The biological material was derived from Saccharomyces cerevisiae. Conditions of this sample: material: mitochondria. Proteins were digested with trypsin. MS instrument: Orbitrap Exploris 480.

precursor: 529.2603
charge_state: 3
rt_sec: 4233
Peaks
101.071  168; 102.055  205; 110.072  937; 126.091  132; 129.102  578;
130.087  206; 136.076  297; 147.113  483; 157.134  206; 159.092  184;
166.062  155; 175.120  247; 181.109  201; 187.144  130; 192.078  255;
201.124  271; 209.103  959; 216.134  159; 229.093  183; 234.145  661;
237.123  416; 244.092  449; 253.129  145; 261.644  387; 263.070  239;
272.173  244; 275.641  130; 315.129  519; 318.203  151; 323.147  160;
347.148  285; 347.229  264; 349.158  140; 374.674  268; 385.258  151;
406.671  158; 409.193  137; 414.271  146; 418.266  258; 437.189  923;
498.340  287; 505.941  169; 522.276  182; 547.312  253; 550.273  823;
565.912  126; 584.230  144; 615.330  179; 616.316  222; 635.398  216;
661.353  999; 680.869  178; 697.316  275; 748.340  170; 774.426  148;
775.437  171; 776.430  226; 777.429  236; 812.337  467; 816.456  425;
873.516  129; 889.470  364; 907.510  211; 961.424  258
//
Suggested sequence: AHNNIM(ox)DINEAISK [very high, 99%]
Modified residues: oxidation on M6; Elemental formula: C65H108N20O24S; Theoretical neutral mass: 1584.7566 Da; Precursor error: +1.6 ppm; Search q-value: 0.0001; Protein: Small ribosomal subunit protein uS8m (MRPS8, Q03799); Location: 131-144; Residues the ladder does not order: A1-H2
Fragment annotation: 661.353 [y6], 209.103 [b2], 110.072 [Imm-H], 437.189 [b4], 550.273 [b5], 234.145 [y2], 129.102 [y1-H2O], 315.129 [int. NEA], 147.113 [y1], 812.337 [b7], 244.092 [int. NE], 889.470 [y8], 697.316 [b6], 201.124 [y4-NH3++], 347.229 [y3], 418.266 [y4], 547.312 [y5], 263.070 [int. M(ox)D], 130.087 [y1-NH3], 102.055 [Imm-E], 181.109 [a2], 229.093 [int. NN], 522.276 [a5], 748.340 [b7-CH4SO], 323.147 [b3], 216.134 [y2-H2O], 406.671 [b7++], 774.426 [y7], 349.158 [b6++], 409.193 [a4], 275.641 [b5++]